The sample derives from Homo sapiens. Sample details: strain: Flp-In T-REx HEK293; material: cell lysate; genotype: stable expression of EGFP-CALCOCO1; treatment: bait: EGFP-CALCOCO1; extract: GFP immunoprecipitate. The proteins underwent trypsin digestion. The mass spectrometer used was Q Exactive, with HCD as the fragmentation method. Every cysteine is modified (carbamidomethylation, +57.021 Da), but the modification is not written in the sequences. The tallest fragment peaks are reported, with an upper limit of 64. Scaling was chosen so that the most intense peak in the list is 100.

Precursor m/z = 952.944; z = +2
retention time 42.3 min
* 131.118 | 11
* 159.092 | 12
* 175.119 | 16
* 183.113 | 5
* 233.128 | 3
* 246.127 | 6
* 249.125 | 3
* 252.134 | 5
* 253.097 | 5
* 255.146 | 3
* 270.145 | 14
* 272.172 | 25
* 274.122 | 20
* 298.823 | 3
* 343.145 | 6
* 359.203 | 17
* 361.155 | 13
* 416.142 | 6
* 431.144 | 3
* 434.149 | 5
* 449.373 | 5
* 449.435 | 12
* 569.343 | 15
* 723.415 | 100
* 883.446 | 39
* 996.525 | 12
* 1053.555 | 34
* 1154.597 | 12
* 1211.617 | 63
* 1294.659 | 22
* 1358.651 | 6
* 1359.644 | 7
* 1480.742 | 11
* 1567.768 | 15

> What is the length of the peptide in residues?
The peptide is 17 residues long.

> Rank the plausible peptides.
ICSWM[+15.9949]GTGLCPGPLSPR, 99%

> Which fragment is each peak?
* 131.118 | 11 [?]
* 159.092 | 12 [imm(W)]
* 175.119 | 16 [y1]
* 183.113 | 5 [?]
* 233.128 | 3 [?]
* 246.127 | 6 [a2]
* 249.125 | 3 [?]
* 252.134 | 5 [int PGP]
* 253.097 | 5 [?]
* 255.146 | 3 [y2-17]
* 270.145 | 14 [?]
* 272.172 | 25 [y2]
* 274.122 | 20 [b2]
* 298.823 | 3 [?]
* 343.145 | 6 [b3-18]
* 359.203 | 17 [y3]
* 361.155 | 13 [b3]
* 416.142 | 6 [int CSW-18]
* 431.144 | 3 [?]
* 434.149 | 5 [int CSW]
* 449.373 | 5 [?]
* 449.435 | 12 [?]
* 569.343 | 15 [y5]
* 723.415 | 100 [y7]
* 883.446 | 39 [y8]
* 996.525 | 12 [y9]
* 1053.555 | 34 [y10]
* 1154.597 | 12 [y11]
* 1211.617 | 63 [y12]
* 1294.659 | 22 [y13-64]
* 1358.651 | 6 [y13]
* 1359.644 | 7 [y13 M+1]
* 1480.742 | 11 [y14-64]
* 1567.768 | 15 [y15-64]

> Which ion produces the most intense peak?
The m/z 723.415 peak is y7, meaning the last 7 residues (PGPLSPR), charge 1+.

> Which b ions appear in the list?
b2 and b3.